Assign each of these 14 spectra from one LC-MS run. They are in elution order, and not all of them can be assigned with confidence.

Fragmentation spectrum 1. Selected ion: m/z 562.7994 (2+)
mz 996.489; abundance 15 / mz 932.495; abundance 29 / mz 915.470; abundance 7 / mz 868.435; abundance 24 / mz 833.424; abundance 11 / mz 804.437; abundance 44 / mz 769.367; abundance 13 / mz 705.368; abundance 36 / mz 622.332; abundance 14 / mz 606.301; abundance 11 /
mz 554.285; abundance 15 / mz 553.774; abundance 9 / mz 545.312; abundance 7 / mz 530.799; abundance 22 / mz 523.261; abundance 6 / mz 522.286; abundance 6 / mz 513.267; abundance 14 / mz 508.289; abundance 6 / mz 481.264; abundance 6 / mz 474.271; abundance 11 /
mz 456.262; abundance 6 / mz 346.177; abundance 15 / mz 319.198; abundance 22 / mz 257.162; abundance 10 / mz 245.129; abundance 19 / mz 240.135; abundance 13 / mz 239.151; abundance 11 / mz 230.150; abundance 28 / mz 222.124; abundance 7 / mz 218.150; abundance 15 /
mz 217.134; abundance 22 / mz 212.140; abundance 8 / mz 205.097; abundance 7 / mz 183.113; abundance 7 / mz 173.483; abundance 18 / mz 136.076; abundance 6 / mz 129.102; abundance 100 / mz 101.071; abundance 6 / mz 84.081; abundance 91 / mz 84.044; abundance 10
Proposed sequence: KQVM(+15.99)NAYRV [99%]
Formula: C48H81N15O14S
Interpreted peaks: 84.044 is immonium Q-NH3, 84.081 is immonium K-NH3, 101.071 is immonium Q, 136.076 is immonium Y, 239.151 is b2-H2O, 240.135 is b2-NH3, 257.162 is b2, 508.289 is y4, 530.799 is precursor-CH4SO++, 554.285 is precursor-NH3++, 622.332 is y5, 705.368 is y6-CH4SO, 769.367 is y6, 804.437 is y7-CH4SO, 868.435 is y7, 932.495 is y8-CH4SO, 996.489 is y8

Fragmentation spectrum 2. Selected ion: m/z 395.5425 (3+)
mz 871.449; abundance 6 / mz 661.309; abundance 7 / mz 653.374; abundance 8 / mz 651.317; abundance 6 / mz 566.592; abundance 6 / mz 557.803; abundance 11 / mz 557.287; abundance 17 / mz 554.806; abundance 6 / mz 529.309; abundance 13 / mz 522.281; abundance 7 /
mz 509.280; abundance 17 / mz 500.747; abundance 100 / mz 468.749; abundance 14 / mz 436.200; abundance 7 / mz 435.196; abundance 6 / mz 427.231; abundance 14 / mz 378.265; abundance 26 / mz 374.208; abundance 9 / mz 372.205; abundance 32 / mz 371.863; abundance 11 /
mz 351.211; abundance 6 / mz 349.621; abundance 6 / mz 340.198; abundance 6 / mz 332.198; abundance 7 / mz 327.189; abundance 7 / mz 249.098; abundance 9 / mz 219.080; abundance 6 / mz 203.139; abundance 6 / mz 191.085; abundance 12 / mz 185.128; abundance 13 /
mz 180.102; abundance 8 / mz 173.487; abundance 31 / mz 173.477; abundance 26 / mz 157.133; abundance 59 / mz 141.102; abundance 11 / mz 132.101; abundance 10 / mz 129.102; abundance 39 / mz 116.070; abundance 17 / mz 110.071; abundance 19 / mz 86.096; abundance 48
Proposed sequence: AIM(+15.99)AEGKQHAL [99%]
Formula: C50H85N15O16S
Interpreted peaks: 86.096 is immonium L/I, 110.071 is immonium H, 132.101 is y1, 157.133 is a2, 185.128 is b2, 191.085 is int(M(+15.99)A-CO), 203.139 is y2, 219.080 is int(M(+15.99)A), 327.189 is y6++, 340.198 is y3, 371.863 is y10+++, 374.208 is precursor-CH4SO+++, 427.231 is y8++, 468.749 is y9-CH4SO++, 500.747 is y9++, 557.287 is y10++, 653.374 is y6

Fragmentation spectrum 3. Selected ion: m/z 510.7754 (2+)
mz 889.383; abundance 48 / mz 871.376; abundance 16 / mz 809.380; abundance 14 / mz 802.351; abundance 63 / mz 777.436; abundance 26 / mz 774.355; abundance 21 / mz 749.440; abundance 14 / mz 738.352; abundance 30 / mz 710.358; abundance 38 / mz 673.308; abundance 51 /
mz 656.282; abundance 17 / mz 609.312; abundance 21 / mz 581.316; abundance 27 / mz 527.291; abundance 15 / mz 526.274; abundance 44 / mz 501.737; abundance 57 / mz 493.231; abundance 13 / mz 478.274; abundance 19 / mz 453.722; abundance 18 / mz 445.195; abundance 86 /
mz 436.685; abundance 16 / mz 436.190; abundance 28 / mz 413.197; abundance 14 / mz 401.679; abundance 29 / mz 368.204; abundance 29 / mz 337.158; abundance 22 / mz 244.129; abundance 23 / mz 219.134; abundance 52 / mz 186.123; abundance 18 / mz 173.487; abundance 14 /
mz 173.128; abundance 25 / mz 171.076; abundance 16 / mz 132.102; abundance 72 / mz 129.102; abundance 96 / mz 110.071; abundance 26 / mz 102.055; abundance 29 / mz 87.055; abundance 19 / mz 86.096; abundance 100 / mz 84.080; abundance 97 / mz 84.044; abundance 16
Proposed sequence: not identified

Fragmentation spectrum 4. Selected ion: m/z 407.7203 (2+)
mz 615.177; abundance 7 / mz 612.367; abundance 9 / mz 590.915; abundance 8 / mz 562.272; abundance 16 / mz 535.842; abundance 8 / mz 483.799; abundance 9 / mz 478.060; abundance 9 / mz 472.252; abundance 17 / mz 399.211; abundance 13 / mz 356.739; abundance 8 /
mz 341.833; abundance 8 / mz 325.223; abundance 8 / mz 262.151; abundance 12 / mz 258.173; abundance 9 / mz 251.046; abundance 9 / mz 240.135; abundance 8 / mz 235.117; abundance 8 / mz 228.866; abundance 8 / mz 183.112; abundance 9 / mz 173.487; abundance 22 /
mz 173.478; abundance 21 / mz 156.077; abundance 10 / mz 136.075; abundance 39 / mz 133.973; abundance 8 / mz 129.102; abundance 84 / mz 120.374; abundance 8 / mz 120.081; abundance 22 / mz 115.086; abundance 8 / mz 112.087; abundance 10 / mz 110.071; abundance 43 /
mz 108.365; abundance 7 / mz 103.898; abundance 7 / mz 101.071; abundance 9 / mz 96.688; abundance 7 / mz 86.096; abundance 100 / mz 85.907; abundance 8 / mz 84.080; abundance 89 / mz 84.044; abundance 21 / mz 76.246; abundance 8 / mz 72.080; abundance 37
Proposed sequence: unidentified

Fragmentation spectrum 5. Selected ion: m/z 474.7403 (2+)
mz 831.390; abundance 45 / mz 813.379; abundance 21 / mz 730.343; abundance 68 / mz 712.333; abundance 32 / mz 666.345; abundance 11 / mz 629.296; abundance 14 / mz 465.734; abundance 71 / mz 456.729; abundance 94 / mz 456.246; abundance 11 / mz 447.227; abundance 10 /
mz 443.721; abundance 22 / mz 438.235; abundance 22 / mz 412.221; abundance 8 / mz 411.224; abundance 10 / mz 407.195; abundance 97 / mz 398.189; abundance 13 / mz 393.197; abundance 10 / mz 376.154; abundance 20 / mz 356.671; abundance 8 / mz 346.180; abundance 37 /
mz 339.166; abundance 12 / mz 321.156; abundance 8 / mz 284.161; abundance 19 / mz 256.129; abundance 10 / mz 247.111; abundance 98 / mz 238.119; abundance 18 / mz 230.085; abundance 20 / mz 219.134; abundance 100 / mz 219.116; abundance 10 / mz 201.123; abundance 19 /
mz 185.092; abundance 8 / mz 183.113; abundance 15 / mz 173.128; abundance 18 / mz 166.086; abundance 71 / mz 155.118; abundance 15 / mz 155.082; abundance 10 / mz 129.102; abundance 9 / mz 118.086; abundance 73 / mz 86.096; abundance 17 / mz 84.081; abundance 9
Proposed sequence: VM(+15.99)VEPGTTV [90%]; PGTTLEMTV [5%]
Another sequence also explains some of the peaks.
Formula: C40H69N9O15S
Interpreted peaks under the best match: 118.086 is y1, 155.082 is int(PG), 183.113 is b2-CH4SO, 201.123 is y2-H2O, 219.116 is a2, 219.134 is y2, 238.119 is int(PGT-H2O), 247.111 is b2, 256.129 is int(PGT), 346.180 is b3, 376.154 is int(M(+15.99)VE), 411.224 is b4-CH4SO, 456.246 is y5-H2O, 465.734 is precursor-H2O++, 629.296 is b6, 666.345 is b7-CH4SO, 712.333 is b7-H2O, 730.343 is b7, 813.379 is b8-H2O, 831.390 is b8

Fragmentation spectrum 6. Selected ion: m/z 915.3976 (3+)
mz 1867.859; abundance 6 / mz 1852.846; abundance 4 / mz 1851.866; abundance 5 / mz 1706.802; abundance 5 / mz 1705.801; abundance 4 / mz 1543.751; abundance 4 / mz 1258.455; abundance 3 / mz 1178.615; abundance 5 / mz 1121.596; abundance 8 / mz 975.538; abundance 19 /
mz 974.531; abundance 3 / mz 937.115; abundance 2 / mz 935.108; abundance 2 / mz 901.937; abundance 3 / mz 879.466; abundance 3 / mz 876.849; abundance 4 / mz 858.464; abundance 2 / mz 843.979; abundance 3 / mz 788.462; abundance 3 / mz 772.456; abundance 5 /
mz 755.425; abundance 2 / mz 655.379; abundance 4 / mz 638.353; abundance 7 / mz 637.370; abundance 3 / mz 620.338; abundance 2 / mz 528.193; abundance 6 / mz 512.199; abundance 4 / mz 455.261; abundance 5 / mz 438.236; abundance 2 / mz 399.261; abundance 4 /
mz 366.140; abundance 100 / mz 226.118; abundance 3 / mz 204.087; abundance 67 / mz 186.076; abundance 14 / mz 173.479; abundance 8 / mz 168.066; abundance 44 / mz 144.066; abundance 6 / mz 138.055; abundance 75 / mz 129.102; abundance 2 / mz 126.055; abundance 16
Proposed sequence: not identified

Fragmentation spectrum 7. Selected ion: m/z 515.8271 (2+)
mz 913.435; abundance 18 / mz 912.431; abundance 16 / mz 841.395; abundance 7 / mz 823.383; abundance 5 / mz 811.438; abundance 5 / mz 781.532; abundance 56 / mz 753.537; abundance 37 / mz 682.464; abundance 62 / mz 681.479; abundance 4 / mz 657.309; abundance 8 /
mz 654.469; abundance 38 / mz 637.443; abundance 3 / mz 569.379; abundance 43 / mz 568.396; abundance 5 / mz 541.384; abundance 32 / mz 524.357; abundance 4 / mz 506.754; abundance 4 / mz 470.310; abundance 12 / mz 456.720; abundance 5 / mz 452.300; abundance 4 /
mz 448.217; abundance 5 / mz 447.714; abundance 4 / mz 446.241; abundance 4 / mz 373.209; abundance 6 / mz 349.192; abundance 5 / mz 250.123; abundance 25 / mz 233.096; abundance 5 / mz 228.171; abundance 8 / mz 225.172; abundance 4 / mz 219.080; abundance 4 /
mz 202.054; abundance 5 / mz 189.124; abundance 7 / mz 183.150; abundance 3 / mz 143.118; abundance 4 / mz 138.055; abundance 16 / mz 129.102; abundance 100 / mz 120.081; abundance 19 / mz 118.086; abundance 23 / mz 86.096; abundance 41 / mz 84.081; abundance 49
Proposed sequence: RLLSVIVKC [90%]
Formula: C46H87N13O11S
Interpreted peaks: 84.081 is immonium K-NH3, 86.096 is immonium L/I, 233.096 is y2-NH3, 250.123 is y2, 349.192 is y3, 452.300 is b4-H2O, 470.310 is b4, 541.384 is a5, 569.379 is b5, 654.469 is a6, 682.464 is b6, 753.537 is a7, 781.532 is b7
Likely co-fragmented peptide: KSFM(+15.99)FPSAV (2+, m/z 515.26): 118.086 is y1, 189.124 is y2, 373.209 is y4, 657.309 is b5, 841.395 is b7, 912.431 is b8

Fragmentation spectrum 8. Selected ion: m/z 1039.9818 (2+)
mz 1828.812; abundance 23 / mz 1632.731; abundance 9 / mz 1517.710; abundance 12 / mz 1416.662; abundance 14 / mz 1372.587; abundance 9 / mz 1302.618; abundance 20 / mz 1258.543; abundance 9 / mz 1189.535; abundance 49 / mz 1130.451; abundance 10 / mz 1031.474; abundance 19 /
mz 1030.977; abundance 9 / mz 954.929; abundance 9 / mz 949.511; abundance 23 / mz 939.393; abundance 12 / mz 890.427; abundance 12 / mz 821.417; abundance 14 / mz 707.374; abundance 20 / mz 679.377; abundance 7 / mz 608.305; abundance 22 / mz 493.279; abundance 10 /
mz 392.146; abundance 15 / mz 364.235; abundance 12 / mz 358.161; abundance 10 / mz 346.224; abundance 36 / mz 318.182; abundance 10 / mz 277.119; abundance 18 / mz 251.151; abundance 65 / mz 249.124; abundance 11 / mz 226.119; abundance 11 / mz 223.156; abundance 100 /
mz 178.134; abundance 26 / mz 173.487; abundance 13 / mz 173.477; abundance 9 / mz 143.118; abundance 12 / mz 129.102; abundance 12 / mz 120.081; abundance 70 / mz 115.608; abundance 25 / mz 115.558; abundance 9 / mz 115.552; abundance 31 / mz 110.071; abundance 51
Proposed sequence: none found

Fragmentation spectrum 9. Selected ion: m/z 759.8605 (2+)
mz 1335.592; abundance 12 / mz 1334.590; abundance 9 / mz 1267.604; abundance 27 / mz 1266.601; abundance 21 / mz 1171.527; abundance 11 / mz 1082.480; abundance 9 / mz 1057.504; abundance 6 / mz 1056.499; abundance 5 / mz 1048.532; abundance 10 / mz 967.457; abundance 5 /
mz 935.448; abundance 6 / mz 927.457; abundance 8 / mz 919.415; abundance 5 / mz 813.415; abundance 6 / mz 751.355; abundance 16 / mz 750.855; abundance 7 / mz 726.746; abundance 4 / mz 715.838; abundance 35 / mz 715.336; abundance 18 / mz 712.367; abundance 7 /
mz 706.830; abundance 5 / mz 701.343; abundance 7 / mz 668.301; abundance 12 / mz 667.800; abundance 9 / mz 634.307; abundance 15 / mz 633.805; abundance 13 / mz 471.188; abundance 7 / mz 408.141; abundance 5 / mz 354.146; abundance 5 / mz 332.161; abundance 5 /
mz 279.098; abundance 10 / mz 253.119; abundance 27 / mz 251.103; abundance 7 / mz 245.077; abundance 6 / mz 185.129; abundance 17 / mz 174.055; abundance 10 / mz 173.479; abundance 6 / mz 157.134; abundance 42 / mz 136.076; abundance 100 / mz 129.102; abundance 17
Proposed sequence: no peptide assigned

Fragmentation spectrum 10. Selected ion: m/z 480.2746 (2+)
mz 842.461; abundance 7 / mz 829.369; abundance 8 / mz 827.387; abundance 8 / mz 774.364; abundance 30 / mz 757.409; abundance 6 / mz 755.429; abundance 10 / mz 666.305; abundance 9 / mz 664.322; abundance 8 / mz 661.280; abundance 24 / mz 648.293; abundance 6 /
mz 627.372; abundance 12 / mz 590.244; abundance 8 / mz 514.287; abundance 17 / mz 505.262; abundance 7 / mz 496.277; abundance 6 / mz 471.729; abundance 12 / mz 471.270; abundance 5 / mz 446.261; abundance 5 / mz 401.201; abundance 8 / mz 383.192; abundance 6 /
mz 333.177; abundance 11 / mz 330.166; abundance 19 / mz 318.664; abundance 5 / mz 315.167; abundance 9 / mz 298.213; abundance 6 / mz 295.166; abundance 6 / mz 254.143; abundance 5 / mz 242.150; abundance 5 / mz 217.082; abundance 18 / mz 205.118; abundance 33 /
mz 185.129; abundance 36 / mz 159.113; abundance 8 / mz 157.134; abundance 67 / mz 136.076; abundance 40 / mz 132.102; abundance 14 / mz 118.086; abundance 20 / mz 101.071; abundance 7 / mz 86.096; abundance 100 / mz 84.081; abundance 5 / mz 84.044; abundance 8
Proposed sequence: AISELIQSV [98%]
Formula: C42H74N10O15
Interpreted peaks: 84.044 is immonium E-H2O, 86.096 is immonium L/I, 101.071 is immonium Q, 118.086 is y1, 157.134 is a2, 185.129 is b2, 205.118 is y2, 217.082 is int(SE), 242.150 is int(IQ), 315.167 is y3-H2O, 330.166 is int(ISE), 333.177 is y3, 383.192 is b4-H2O, 401.201 is b4, 446.261 is y4, 471.270 is precursor-H2O++, 496.277 is b5-H2O, 514.287 is b5, 627.372 is b6, 755.429 is b7, 757.409 is y7-H2O, 842.461 is b8

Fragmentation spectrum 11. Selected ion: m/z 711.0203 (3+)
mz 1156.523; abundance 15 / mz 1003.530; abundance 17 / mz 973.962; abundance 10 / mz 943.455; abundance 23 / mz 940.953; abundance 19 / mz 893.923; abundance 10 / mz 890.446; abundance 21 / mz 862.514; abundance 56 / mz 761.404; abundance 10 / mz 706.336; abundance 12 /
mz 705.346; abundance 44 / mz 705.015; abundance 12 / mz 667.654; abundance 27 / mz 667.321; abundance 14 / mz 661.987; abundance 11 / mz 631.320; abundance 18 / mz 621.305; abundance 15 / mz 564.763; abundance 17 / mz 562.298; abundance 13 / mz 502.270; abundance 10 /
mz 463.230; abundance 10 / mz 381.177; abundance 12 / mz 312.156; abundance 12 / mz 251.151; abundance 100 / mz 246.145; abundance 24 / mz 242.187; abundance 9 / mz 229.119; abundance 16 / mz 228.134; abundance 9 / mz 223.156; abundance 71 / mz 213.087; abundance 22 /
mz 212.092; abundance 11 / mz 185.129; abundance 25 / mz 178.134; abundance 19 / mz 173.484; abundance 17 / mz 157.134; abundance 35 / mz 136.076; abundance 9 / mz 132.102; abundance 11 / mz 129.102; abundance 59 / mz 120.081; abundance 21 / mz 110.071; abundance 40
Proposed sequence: unknown

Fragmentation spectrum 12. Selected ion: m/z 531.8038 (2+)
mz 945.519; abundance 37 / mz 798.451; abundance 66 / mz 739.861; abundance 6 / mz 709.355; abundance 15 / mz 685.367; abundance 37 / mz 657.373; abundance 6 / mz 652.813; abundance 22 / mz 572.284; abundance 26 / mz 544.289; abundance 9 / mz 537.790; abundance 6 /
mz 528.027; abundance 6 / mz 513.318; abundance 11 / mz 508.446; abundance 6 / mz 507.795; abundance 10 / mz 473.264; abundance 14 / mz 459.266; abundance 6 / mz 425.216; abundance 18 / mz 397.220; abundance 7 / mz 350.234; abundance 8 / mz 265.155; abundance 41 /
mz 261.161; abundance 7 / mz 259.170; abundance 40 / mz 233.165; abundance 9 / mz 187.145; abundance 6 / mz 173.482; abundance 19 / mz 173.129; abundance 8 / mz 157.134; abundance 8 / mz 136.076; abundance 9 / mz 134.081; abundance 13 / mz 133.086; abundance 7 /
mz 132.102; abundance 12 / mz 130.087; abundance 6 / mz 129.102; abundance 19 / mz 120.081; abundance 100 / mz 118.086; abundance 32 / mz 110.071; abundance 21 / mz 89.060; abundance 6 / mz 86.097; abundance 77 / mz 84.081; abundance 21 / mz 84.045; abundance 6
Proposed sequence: STVHFIIFV [85%]
Formula: C53H79N11O12
Interpreted peaks: 86.097 is immonium L/I, 110.071 is immonium H, 118.086 is y1, 120.081 is immonium F, 233.165 is int(FI-CO), 261.161 is int(FI), 265.155 is y2, 397.220 is a4, 425.216 is b4, 473.264 is b8++, 544.289 is a5, 572.284 is b5, 657.373 is a6, 685.367 is b6, 798.451 is b7, 945.519 is b8

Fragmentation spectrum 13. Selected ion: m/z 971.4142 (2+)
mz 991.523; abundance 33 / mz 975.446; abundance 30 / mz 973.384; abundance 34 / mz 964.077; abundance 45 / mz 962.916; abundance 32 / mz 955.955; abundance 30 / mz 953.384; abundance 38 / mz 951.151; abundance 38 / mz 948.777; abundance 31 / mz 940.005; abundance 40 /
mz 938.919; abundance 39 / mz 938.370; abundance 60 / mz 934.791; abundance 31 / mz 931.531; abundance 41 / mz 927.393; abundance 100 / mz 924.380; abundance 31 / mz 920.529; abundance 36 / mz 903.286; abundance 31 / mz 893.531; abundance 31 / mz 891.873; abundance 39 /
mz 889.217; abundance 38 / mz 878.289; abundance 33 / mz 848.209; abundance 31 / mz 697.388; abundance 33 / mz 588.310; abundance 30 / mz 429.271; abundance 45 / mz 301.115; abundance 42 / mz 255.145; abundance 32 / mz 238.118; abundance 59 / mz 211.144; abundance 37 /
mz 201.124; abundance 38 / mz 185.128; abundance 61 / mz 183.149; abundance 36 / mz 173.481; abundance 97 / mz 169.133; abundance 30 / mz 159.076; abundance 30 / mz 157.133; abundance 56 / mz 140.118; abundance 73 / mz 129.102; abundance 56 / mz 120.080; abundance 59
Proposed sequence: no confident match

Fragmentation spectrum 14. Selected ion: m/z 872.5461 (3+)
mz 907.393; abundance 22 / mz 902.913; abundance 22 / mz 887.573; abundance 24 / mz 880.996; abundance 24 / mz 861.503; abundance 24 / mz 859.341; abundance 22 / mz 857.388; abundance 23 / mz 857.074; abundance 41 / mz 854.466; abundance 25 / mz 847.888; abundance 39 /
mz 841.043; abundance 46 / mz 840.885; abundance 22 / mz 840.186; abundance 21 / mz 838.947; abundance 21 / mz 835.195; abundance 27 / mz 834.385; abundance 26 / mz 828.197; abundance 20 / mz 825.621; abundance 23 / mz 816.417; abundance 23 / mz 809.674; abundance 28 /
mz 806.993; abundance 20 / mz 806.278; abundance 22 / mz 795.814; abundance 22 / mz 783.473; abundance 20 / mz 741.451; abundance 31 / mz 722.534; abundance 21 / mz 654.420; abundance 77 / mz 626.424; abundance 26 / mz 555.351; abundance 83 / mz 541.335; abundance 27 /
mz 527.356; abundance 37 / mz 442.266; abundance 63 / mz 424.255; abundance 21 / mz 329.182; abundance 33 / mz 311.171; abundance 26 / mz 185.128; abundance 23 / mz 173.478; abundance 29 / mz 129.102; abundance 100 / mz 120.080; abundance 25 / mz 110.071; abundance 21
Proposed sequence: none found

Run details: In terms of species, the sample is from Homo sapiens. Sample conditions: run type: fraction series; strain: SK-N-MC expressing HLA-A*02:01; material: cells; health: Ewing sarcoma; treatment: interferon gamma; dose: 100 IU/mL; time: 24 h; extract: HLA class I peptides (bb7.2 immunoprecipitation); fraction: 4. Enzyme: none (no digestion step). How were the spectra acquired? On Orbitrap Fusion, using HCD.